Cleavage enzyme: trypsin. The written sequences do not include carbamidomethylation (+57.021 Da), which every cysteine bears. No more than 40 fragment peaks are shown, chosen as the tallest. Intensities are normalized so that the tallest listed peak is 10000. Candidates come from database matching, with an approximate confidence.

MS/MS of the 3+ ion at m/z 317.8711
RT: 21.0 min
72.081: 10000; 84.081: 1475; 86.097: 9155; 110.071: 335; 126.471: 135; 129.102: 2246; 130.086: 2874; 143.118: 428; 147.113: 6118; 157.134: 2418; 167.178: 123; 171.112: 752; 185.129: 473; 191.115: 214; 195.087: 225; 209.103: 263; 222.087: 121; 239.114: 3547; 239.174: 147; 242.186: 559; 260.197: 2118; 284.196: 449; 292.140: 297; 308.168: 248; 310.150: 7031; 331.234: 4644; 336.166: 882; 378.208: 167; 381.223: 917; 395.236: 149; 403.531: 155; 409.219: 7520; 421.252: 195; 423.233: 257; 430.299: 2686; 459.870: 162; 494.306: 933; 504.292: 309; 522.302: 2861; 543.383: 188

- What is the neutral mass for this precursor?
  That works out to 950.591 Da: (m/z − 1.00728) × 3.

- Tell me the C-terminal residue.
  That is lysine (K).

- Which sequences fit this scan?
  1. THAVLVAIK (almost certain)

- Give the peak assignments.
  - y(1), 147.113
- y(2), 260.197
- y(3), 331.234
- y(4), 430.299
- y(5), 543.383
- b(2), 239.114
- b(3), 310.150
- b(4), 409.219
- b(5), 522.302
- y(1)-H2O, 129.102
- y(1)-NH3, 130.086
- y(2)-H2O, 242.186
- b(3)-H2O, 292.140
- b(5)-H2O, 504.292
- a(4), 381.223
- a(5), 494.306
- int(AV-CO), 143.118
- int(AI-CO), 157.134
- int(AV), 171.112
- int(AI), 185.129
- int(HA), 209.103
- int(AVL), 284.196
- imm(V), 72.081
- imm(K-NH3), 84.081
- imm(L/I), 86.097
- imm(H), 110.071

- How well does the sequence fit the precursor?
  The calculated m/z is 317.8710, so the error is +0.2 ppm.